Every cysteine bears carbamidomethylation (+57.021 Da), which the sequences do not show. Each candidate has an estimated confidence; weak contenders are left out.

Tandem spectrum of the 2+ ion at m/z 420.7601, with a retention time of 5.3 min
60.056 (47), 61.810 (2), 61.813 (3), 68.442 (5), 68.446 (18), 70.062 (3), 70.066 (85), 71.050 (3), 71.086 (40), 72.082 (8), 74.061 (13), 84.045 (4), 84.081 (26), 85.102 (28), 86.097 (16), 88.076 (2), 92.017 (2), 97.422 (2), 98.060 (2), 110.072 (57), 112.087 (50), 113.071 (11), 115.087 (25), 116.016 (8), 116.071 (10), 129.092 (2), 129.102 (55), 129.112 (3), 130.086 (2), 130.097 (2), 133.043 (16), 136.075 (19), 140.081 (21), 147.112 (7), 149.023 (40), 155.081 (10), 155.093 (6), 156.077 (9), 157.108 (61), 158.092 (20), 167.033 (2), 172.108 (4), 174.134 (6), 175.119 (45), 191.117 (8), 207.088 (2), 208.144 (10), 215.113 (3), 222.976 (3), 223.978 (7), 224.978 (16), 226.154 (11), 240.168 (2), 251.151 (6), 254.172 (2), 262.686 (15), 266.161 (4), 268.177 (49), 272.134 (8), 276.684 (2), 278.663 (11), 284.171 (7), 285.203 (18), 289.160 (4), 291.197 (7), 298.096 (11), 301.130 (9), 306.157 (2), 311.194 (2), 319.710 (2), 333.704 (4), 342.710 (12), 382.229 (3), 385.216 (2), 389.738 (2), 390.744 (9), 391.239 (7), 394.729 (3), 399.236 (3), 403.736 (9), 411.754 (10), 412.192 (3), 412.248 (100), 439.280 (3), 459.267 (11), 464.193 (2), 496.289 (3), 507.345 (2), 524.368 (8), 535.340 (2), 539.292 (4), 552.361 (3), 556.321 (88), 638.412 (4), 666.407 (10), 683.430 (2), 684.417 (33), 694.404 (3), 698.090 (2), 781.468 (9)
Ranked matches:
- RKPGIGGR | 98%
Modified residues: none; Molecular formula: C35H65N15O9; Calculated monoisotopic mass: 839.5090 Da; Bond coverage: 6 of 7; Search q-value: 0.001; Taxon: Homo sapiens
Assigned peaks:
70.07: P immonium
84.08: K-NH3 immonium
86.10: L/I immonium
112.09: R-NH3 immonium
129.11: a1
157.11: y1-H2O
158.09: y1-NH3
175.12: y1
215.11: y2-NH3
268.18: b2-NH3
272.13: y3-NH3
276.68: b5++
278.66: y6++
285.20: b2
289.16: y3
333.70: b7++
342.71: y7++
385.22: y4-NH3
411.75: precursor-H2O++
412.25: precursor-NH3++
439.28: b4
459.27: y5
524.37: a5
535.34: b5-NH3
539.29: y6-NH3
552.36: b5
556.32: y6
638.41: a7
666.41: b7
684.42: y7

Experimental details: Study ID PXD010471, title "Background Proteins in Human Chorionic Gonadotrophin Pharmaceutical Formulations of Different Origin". Biological source: Homo sapiens. The proteins were cleaved with trypsin. Acquired on Q Exactive with HCD.